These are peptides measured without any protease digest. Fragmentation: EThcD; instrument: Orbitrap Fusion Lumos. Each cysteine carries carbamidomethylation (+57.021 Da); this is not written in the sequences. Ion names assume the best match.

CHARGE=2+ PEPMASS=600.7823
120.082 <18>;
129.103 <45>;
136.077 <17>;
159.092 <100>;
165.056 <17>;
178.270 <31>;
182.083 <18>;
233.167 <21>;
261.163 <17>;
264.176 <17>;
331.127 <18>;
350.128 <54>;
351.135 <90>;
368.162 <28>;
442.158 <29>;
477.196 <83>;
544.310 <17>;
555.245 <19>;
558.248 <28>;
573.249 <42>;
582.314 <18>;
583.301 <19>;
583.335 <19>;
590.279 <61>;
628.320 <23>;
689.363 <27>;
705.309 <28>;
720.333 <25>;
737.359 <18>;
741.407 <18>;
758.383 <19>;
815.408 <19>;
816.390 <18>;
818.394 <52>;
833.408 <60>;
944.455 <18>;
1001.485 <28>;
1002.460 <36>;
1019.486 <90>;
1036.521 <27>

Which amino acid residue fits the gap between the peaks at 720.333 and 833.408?
The observed gap, 113.075, agrees with the residue mass of leucine or isoleucine (L/I), 113.084.

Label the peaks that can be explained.
  182.08 y1 +Y
  368.16 y2 +W
  628.32 y4 +FL
  741.41 y5 +I
  573.25 b5
  720.33 b6 +F
  833.41 b7 +L
  1019.49 b8 +W
  477.20 c4
  590.28 c5 +I
  737.36 c6 +F
  1036.52 c8 +LW
  442.16 b4-H2O
  555.25 b5-H2O
  815.41 b7-H2O
  816.39 b7-NH3
  1001.49 b8-H2O
  1002.46 b8-NH3
  233.17 int IF-CO
  261.16 int IF
  331.13 int TND
  120.08 immonium F
  136.08 immonium Y
  159.09 immonium W

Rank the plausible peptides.
ETNDIFLWY
Confidence: 0.99

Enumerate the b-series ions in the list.
b5, b6, b7 and b8.